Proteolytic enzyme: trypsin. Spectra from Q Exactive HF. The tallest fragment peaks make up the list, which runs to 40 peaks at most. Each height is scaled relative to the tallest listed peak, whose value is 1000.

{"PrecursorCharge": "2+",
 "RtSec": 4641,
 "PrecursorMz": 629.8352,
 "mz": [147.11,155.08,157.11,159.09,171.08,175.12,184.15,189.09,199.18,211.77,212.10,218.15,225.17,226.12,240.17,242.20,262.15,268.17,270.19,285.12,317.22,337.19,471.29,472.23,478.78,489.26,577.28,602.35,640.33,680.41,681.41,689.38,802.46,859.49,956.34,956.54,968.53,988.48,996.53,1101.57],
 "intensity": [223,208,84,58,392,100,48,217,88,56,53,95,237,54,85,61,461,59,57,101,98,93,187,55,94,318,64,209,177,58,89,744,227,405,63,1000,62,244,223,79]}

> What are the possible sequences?
1) STNPGISIGDVAK | 99%

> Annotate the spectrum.
y1 = 147.11, y2 = 218.15, y3 = 317.22, y5 = 489.26, y6 = 602.35, y7 = 689.38, y8 = 802.46, y9 = 859.49, y10 = 956.54, y10(2+) = 478.78, b2 = 189.09, b2-H2O = 171.08, b3-H2O = 285.12, int. PG = 155.08, int. NP = 212.10, int. PGI = 268.17

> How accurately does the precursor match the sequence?
From the calculated m/z, 629.8355, an error of -0.5 ppm follows.

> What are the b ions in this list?
b2.

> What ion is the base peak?
Identity of m/z 956.54: y10 - the last 10 residues (PGISIGDVAK), charge 1+.

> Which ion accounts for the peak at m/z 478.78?
The signal at m/z 478.78 is annotated y10(2+): the last 10 residues (PGISIGDVAK), charge 2+.